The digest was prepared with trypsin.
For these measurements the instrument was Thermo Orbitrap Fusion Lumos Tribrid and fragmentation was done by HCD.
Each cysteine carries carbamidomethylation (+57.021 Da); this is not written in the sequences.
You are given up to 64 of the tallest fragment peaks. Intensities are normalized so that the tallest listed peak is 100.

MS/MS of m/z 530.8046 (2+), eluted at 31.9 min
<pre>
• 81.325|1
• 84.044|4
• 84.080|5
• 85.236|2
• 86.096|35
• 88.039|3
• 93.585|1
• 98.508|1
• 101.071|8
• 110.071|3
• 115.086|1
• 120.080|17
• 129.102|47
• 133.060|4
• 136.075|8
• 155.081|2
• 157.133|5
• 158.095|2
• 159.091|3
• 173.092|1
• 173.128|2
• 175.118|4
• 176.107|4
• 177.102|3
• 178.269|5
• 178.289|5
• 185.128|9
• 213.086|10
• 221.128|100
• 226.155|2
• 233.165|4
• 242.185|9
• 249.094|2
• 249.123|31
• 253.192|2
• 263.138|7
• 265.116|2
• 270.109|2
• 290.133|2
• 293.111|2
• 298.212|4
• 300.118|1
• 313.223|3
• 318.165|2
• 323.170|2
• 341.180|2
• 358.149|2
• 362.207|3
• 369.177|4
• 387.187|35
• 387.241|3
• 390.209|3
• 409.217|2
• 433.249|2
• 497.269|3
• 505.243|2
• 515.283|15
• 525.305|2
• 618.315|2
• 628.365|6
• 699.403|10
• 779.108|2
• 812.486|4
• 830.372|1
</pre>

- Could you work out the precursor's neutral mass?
  Using (m/z − 1.00728) × 2, the mass is 1059.595 Da.

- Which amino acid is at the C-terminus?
  V, that is, valine.

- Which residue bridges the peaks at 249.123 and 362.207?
  Here the gap is 113.084, a match for leucine or isoleucine (L/I) with its residue mass of 113.084.

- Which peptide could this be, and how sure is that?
  TFIAIKPDGV
How sure: 0.99
Other candidates: nothing close

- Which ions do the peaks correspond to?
  - y3, 290.133
- y4, 387.187
- y5, 515.283
- y6, 628.365
- y7, 699.403
- y8, 812.486
- b2, 249.123
- b3, 362.207
- y4-H2O, 369.177
- y5-H2O, 497.269
- a2, 221.128
- internal IA-CO, 157.133
- internal IA, 185.128
- internal PD, 213.086
- internal KP, 226.155
- internal IK, 242.185
- internal PDG, 270.109
- internal IAI, 298.212
- internal AIK, 313.223
- internal KPD, 341.180
- imm K-NH3, 84.080
- imm L/I, 86.096
- imm D, 88.039
- imm F, 120.080

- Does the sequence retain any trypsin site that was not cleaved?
  No missed cleavages.

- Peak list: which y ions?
  y3, y4, y5, y6, y7 and y8.

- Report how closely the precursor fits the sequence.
  The error is -1.7 ppm, given a calculated m/z of 530.8055.

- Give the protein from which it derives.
  Nucleoside diphosphate kinase A (NME1, P15531), residues 7 to 16; number of other genes with the same peptide: 1.